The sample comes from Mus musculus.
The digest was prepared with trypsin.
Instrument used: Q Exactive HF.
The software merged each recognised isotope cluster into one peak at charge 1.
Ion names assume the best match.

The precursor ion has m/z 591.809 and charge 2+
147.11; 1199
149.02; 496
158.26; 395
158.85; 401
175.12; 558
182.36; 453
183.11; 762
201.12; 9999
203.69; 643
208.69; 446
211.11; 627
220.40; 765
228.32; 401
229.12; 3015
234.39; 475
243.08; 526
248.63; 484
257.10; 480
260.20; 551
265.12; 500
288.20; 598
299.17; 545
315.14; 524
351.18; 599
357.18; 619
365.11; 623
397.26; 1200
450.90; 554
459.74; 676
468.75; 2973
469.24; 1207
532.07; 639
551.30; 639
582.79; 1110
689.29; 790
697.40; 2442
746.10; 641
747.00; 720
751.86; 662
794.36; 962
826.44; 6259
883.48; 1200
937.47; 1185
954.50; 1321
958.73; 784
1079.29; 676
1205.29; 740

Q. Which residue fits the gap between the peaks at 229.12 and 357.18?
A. Gap 128.06: glutamine (Q), residue mass 128.06.

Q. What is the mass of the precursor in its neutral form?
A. 1181.603 Da [(m/z − 1.00728) × 2].

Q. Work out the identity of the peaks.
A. {"147.11": "y1 +K", "260.20": "y2 +L", "397.26": "y3 +H", "697.40": "y6 +SNV", "826.44": "y7 +E", "954.50": "y8 +Q", "229.12": "b2 +DL", "357.18": "b3 +Q", "937.47": "y8-17", "468.75": "y8-18^2+", "469.24": "y8-17^2+", "211.11": "b2-18", "201.12": "a2", "351.18": "int NVH"}

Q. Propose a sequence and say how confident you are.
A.
1. DLQESNVHLK (99%)

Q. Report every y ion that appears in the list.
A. y1, y2, y3, y6, y7 and y8.

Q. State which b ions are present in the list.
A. b2 and b3.

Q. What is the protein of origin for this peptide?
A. Septin-8 (Septin8, Q8CHH9), residues 89 to 98.

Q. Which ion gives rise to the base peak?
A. Peak at m/z 201.12, assigned a2: the first 2 residues (DL), charge 1+, minus CO.